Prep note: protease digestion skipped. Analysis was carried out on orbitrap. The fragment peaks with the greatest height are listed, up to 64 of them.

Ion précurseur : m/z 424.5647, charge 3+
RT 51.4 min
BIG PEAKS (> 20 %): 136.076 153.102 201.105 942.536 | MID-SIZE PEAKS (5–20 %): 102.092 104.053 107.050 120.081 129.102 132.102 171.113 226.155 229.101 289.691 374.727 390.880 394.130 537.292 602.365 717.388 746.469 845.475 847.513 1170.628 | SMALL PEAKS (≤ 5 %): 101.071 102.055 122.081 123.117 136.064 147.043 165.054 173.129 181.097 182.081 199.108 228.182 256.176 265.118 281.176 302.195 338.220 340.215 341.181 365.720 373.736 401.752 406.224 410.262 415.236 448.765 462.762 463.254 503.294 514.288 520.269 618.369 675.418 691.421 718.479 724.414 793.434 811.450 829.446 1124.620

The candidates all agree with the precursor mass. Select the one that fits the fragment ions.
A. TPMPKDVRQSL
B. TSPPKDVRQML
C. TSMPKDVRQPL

A, peptide TPMPKDVRQSL. Matched ions (b and y): 10 for A, 2 for B and 2 for C.

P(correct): 99%
Peak identities: 132.102 -> y1 | 503.294 -> y4 | 602.365 -> y5 | 717.388 -> y6 | 845.475 -> y7 | 942.536 -> y8 | 537.292 -> y9^2 | 1170.628 -> y10 | 390.880 -> y10^3 | 199.108 -> b2 | 463.254 -> b8^2 | 462.762 -> y8-H2O^2 | 181.097 -> b2-H2O | 171.113 -> a2 | 201.105 -> internal-PM-CO | 226.155 -> internal-PK | 228.182 -> internal-VR-CO | 229.101 -> internal-PM | 256.176 -> internal-VR | 341.181 -> internal-PKD | 724.414 -> internal-PKDVRQ | 101.071 -> immonium Q | 104.053 -> immonium M